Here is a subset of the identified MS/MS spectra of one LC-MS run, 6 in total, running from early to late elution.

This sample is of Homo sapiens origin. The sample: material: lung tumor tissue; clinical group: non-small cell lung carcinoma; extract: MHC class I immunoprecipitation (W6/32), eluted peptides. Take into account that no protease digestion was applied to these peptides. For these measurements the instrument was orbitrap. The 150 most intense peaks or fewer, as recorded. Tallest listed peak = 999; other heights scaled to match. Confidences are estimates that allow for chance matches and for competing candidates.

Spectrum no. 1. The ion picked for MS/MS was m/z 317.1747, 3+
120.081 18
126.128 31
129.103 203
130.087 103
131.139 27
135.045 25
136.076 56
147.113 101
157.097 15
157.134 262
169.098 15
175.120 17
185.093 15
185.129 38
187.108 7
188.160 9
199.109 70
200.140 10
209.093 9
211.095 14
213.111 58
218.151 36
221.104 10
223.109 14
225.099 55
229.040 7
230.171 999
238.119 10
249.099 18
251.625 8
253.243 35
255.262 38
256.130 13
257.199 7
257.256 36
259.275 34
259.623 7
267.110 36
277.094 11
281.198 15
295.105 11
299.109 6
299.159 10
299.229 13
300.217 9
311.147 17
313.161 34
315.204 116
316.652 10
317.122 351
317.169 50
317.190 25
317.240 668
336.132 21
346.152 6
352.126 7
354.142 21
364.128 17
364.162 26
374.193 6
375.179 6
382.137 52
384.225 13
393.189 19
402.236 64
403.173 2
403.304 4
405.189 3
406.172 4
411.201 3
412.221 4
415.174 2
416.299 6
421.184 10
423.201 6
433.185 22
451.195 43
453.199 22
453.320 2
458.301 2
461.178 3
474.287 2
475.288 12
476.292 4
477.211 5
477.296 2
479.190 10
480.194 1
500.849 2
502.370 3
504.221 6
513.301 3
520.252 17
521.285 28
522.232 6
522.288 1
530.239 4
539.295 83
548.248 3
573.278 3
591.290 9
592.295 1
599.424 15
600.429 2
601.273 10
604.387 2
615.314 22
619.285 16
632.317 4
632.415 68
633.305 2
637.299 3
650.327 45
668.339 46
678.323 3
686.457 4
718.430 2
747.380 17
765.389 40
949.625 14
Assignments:
147.113,y1+
218.151,y2+
315.204,y3+
402.236,y4+
539.295,y5+
668.339,y6+
765.389,y7+
185.129,b2+
129.103,y1-H2O+
130.087,y1-NH3+
200.140,y2-H2O+
384.225,y4-H2O+
521.285,y5-H2O+
650.327,y6-H2O+
747.380,y7-H2O+
374.193,y7-H2O++
157.134,a2+
238.119,int SPA-H2O
256.130,int SPA
336.132,int EHS-H2O
346.152,int PEH-H2O
354.142,int EHS
364.162,int PEH
393.189,int HSPA
451.195,int PEHS
548.248,int PEHSP
619.285,int PEHSPA
522.288,y5-H2O+ isotope
ID: ALPEHSPAK
Posterior probability: 99%
Molecular formula: C42H68N12O13

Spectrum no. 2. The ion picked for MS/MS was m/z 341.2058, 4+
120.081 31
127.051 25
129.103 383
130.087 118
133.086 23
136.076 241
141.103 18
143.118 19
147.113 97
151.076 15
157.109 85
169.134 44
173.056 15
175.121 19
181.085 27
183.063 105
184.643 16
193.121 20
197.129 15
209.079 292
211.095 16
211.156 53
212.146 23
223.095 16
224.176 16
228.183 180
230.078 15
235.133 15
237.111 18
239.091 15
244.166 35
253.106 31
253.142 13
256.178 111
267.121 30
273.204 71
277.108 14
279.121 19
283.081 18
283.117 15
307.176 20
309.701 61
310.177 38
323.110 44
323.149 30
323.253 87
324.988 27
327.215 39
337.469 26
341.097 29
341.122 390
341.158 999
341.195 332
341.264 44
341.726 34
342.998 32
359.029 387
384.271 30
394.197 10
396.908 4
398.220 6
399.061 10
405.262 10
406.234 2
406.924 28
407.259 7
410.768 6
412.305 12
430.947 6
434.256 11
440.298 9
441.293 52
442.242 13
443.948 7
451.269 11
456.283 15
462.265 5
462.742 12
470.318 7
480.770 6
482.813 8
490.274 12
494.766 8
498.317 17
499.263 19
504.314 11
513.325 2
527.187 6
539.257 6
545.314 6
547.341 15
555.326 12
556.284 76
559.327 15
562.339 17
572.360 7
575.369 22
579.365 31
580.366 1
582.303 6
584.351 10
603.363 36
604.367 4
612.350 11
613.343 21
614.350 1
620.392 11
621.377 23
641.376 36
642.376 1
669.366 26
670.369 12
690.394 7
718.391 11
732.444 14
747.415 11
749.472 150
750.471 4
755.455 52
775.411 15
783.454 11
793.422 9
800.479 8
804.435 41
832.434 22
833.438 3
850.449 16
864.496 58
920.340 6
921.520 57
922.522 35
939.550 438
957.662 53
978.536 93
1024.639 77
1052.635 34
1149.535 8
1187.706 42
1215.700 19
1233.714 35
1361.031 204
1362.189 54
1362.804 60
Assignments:
147.113,y1+
310.177,y2+
579.365,y4+
749.472,y6+
864.496,y7+
921.520,y8+
978.536,y9+
603.363,y11++
256.178,b2+
384.271,b3+
441.293,b4+
498.317,b5+
613.343,b6+
307.176,b6++
783.454,b8+
939.550,b9+
1052.635,b10+
1215.700,b11+
129.103,y1-H2O+
130.087,y1-NH3+
406.234,y3-NH3+
562.339,y4-NH3+
732.444,y6-NH3+
480.770,y9-H2O++
545.314,y10-NH3++
1187.706,y11-H2O+
120.081,b2-NH3++
212.146,b4-H2O++
228.183,a2+
470.318,a5+
755.455,a8+
1024.639,a10+
230.078,int GGD
327.215,int GIR
440.298,int GIRI
442.242,int DGIR
136.076,imm Y
580.366,y4+ isotope
614.350,b6+ isotope
750.471,y6+ isotope
922.522,y8+ isotope
ID: RVKGGDGIRIYK
Posterior probability: 99%
Molecular formula: C60H104N20O16

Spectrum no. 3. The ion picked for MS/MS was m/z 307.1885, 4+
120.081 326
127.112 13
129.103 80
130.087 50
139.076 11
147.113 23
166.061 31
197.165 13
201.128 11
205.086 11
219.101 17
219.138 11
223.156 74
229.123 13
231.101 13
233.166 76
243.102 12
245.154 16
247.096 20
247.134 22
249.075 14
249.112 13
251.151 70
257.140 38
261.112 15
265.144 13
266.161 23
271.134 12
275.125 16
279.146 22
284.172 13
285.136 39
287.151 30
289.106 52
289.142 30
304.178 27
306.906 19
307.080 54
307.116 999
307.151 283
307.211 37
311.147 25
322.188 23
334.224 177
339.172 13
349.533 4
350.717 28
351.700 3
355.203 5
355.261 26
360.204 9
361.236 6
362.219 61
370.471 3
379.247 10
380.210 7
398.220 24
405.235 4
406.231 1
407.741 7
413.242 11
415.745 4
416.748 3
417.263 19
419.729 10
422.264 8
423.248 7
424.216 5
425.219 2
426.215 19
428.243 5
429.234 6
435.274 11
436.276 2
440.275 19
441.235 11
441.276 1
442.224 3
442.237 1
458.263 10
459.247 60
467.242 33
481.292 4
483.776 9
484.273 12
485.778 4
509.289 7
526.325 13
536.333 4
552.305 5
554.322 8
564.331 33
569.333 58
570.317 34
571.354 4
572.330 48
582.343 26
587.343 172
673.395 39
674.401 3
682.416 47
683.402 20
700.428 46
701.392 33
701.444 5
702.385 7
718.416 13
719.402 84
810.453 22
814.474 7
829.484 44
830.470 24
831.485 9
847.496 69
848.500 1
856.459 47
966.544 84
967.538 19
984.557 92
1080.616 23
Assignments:
147.113,y1+
284.172,y2+
440.275,y3+
587.343,y4+
700.428,y5+
350.717,y5++
847.496,y6+
984.557,y7+
379.247,b3+
129.103,y1-H2O+
130.087,y1-NH3+
266.161,y2-H2O+
422.264,y3-H2O+
423.248,y3-NH3+
569.333,y4-H2O+
570.317,y4-NH3+
683.402,y5-NH3+
830.470,y6-NH3+
484.273,y7-NH3++
1080.616,y8-NH3+
361.236,b3-H2O+
362.219,b3-NH3+
509.289,b4-NH3+
398.220,int LHF
417.263,int IFR
441.235,int FRH
554.322,int IFRH
564.331,int FIFR
120.081,imm F
441.276,y3+ isotope
442.237,int FRH isotope
848.500,y6+ isotope
ID: KLHFIFRHK
Posterior probability: 99%
Molecular formula: C60H92N18O10

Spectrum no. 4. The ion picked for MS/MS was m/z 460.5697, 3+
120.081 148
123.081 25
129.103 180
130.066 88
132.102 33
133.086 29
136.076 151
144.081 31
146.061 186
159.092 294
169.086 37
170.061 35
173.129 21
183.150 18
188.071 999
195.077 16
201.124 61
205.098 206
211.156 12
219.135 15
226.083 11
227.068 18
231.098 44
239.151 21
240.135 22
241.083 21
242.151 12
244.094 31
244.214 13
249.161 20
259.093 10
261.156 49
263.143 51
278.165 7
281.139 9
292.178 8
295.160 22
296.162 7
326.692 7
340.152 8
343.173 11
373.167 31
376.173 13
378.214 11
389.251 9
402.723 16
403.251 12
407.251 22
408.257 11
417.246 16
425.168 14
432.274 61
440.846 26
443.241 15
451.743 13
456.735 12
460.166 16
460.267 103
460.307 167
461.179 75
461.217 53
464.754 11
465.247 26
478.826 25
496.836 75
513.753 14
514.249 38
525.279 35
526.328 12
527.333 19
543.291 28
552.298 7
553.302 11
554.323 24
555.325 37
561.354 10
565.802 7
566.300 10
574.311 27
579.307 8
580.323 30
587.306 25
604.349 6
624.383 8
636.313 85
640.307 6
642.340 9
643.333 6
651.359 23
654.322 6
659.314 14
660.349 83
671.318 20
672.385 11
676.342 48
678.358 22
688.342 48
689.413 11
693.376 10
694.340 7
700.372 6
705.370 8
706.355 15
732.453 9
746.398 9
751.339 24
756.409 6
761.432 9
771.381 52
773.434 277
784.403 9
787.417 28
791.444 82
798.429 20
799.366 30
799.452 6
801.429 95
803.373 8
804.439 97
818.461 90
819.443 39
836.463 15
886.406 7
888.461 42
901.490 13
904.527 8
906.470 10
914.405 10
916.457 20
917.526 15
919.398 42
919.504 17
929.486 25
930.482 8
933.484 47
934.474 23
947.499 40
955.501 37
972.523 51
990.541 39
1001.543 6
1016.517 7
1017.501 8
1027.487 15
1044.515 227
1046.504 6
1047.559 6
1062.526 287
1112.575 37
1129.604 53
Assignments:
205.098,y1+
259.093,b2+
543.291,b4+
706.355,b5+
819.443,b6+
947.499,b7+
1062.526,b8+
241.083,b2-H2O+
525.279,b4-H2O+
263.143,b4-H2O++
688.342,b5-H2O+
801.429,b6-H2O+
929.486,b7-H2O+
465.247,b7-H2O++
1044.515,b8-H2O+
579.307,b9-H2O++
231.098,a2+
678.358,a5+
791.444,a6+
919.504,a7+
561.354,int KRYL
136.076,imm Y
159.092,imm W
930.482,b7-H2O+ isotope
ID: EEKRYLQDIW
Posterior probability: 99%
Molecular formula: C63H94N16O19

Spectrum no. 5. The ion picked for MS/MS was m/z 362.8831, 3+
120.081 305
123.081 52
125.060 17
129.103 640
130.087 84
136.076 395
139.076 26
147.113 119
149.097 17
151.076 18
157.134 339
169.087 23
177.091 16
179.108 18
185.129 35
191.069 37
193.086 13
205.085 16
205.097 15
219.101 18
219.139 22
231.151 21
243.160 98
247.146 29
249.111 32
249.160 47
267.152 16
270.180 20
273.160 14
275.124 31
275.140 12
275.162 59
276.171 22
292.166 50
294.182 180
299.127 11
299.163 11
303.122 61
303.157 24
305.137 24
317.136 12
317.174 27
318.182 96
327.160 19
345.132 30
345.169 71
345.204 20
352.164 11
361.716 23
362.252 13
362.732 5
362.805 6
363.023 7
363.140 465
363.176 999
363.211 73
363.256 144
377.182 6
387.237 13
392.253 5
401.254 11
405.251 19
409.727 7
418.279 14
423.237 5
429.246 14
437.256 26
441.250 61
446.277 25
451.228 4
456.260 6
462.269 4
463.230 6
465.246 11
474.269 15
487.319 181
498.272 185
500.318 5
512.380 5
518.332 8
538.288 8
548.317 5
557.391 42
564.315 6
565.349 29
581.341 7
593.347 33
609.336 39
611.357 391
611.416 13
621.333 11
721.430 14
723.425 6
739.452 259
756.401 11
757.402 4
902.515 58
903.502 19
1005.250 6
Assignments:
147.113,y1+
294.182,y2+
441.250,y3+
498.272,y4+
611.357,y5+
739.452,y6+
902.515,y7+
185.129,b2+
129.103,y1-H2O+
130.087,y1-NH3+
276.171,y2-H2O+
423.237,y3-H2O+
157.134,a2+
205.097,int GF
292.166,int YK
318.182,int LGF
352.164,int GFF
405.251,int LYK
446.277,int KLGF
462.269,int YKLG
518.332,int LYKL
120.081,imm F
136.076,imm Y
ID: ALYKLGFFK
Posterior probability: 99%
Molecular formula: C56H83N11O11

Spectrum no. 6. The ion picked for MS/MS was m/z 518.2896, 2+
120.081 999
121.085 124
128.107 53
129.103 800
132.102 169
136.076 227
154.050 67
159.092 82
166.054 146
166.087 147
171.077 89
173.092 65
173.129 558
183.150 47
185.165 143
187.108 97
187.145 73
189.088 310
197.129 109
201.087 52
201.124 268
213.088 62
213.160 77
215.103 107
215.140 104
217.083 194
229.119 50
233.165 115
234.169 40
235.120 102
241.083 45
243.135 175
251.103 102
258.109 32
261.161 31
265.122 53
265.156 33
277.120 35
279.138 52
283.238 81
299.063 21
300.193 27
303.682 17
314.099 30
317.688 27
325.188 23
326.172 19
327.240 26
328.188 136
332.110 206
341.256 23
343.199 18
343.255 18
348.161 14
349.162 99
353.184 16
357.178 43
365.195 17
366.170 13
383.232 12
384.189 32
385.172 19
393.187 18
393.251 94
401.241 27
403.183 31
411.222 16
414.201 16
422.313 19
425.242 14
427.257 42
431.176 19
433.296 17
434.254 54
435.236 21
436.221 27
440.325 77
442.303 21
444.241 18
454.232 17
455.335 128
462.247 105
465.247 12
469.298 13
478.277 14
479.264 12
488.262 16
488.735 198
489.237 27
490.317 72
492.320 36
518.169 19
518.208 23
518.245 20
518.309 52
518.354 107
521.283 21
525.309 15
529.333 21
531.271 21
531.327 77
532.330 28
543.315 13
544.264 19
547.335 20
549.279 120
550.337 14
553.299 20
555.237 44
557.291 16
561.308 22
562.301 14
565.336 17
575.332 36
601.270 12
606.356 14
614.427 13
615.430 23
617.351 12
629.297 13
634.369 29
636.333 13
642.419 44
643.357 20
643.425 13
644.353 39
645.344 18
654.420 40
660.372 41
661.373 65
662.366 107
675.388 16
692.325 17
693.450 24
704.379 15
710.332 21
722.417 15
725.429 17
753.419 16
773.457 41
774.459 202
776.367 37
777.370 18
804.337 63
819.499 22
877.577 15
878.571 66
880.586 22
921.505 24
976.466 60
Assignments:
166.087,y1+
265.156,y2+
393.251,y3+
492.320,y4+
819.499,y7+
217.083,b2+
332.110,b3+
431.176,b4+
544.264,b5+
314.099,b3-H2O+
753.419,b7-H2O+
189.088,a2+
403.183,a4+
327.240,int VKV
328.188,int DVL
341.256,int LVK
427.257,int DVLV
440.325,int VLVK
120.081,imm F
121.085,imm F isotope
ID: SEDVLVKVF
Posterior probability: 99%
Molecular formula: C48H78N10O15